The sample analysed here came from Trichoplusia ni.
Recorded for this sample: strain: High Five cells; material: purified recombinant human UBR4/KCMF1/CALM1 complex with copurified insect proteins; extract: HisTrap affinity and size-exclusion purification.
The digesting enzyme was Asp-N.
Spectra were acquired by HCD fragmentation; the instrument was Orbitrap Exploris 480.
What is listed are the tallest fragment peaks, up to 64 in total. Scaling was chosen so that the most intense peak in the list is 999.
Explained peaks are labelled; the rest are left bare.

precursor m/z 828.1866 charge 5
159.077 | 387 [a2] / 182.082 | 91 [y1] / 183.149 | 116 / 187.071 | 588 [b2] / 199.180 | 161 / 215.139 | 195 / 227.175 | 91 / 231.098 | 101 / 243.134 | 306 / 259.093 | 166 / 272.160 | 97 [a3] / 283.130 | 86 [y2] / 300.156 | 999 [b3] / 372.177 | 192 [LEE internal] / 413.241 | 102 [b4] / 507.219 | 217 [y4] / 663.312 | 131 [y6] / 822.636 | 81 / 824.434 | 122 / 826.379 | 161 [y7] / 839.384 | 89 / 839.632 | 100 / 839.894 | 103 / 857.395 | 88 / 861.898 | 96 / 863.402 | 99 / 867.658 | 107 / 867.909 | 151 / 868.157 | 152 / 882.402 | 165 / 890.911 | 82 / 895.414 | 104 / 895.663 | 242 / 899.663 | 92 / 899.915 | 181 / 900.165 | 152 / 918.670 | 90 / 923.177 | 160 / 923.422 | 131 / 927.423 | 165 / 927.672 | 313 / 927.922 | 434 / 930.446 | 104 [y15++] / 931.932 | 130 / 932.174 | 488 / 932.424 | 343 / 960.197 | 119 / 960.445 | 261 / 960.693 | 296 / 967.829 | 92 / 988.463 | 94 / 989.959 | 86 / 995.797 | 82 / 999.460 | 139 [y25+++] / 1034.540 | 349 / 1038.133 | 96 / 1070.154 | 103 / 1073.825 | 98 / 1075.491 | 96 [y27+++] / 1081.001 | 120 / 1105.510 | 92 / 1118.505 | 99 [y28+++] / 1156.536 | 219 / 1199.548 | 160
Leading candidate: DALLEELELDHRANGWDANDMFRKNEEVYGVHSTY (probable, 90%)
PTMs: none
Error: -0.1 ppm
Explained intensity: 31%
Bond coverage: 12 of 34
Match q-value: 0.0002
Protein match: Ataxin-2-like protein (LOC113495904, A0A7E5VQT9)
Stretches of unproven order: D1-A2, E5-L7, L9-D10, H11-D20, M21-V28, G30-V31, H32-S33